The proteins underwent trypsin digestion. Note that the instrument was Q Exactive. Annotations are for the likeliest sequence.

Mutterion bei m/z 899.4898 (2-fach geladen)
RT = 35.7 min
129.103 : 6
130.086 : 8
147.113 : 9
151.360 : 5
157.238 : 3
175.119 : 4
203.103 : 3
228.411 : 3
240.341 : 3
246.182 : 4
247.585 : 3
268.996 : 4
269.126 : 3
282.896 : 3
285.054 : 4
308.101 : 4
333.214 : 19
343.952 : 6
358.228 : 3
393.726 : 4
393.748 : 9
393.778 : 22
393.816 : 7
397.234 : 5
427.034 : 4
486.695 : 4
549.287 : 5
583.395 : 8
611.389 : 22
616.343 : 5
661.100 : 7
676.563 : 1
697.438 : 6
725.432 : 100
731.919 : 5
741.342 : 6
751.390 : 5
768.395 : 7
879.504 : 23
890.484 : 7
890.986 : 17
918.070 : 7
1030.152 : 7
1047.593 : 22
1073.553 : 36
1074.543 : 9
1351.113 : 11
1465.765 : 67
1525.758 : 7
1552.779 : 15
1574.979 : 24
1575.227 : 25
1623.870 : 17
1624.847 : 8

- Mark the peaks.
  y1 147.11, y2 246.18, y3 333.21, y5 549.29, y7 751.39, y11 1073.55, b5 611.39, b6 725.43, b8 879.50, b10 1047.59, b14 1465.77, b15 1552.78, y1-H2O 129.10, y1-NH3 130.09, y16-H2O 1623.87, y16-NH3 1624.85, b2-NH3 269.13, b12-H2O^2+ 616.34, b15-NH3^2+ 768.40, a5 583.40, a6 697.44, precursor-H2O^2+ 890.48, precursor-NH3^2+ 890.99, int(TT) 203.10

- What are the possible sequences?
  REVLLNPGPATTTDSVK, 0.99

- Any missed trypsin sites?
  Yes; the enzyme missed 1, after R1.